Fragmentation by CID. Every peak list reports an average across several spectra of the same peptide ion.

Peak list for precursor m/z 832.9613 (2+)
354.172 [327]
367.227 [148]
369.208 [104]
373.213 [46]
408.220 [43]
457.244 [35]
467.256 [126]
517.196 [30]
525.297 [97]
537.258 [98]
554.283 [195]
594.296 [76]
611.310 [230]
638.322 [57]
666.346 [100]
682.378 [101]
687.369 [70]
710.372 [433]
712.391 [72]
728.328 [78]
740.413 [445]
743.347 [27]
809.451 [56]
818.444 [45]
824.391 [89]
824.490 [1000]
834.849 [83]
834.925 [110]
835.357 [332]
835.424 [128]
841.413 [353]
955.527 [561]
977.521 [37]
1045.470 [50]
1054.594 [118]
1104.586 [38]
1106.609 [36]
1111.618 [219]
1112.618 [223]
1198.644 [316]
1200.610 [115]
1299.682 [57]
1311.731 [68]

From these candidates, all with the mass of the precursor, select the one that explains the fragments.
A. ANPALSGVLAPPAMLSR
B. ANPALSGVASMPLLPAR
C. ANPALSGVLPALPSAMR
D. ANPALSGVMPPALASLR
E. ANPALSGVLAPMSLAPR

Candidate D: ANPALSGVMPPALASLR. Compare the matched b and y ions: 11 for A, 11 for B, 11 for C, 13 for D and 11 for E.

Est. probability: 0.99
Ions assigned:
ion	m/z
y8	824.490
y9	955.527
y10	1054.594
y11	1111.618
y12	1198.644
y13	1311.731
y15^2	740.413
b4	354.172
b5	467.256
b6	554.283
b7	611.310
b8	710.372
b9	841.413
b6-NH3	537.258
b9-NH3	824.391
a8	682.378
PALS internal	369.208
PALSGV internal	525.297
y11+i	1112.618